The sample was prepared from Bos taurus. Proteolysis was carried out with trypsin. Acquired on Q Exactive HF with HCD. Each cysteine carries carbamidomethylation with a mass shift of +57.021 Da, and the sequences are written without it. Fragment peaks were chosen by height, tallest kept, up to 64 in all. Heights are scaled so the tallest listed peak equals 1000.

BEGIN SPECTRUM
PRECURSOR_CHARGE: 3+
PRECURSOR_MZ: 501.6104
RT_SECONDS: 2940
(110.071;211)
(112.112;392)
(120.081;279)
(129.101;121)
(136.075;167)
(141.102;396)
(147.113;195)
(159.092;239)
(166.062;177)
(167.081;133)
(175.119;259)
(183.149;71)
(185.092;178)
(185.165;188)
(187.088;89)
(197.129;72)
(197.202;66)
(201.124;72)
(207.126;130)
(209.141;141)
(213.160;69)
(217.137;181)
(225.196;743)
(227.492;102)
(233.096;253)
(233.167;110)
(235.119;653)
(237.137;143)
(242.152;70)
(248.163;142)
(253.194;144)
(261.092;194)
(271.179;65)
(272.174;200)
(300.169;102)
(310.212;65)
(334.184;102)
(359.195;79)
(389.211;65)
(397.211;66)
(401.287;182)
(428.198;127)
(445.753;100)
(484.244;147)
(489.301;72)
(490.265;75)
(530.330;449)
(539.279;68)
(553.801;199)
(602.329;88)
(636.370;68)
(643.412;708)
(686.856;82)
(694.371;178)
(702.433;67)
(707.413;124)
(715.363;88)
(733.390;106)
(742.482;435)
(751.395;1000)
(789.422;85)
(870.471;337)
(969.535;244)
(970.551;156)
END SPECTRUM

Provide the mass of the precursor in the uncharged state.
1501.809 Da, the result of (m/z minus 1.00728) times 3.

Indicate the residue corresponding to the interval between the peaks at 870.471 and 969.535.
A difference of 99.064 is observed; it matches valine (V), residue mass 99.068.

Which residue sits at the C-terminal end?
K, that is, lysine.

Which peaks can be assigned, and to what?
147.113 y1 +K; 248.163 y2 +T; 489.301 y4 +LQ; 636.370 y5 +F; 707.413 y6 +A; 870.471 y7 +Y; 969.535 y8 +V; 553.801 y9 2+ +H; 602.329 y10 2+ +P; 300.169 b2 +IW; 129.101 y1-H2O; 359.195 y3-NH3; 686.856 y11-NH3 2+; 272.174 a2; 490.265 internal-FLQT; 110.071 immonium H; 120.081 immonium F; 136.075 immonium Y; 159.092 immonium W

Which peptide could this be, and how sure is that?
IWPHVYAFLQTK [0.99]

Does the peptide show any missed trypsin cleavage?
Zero.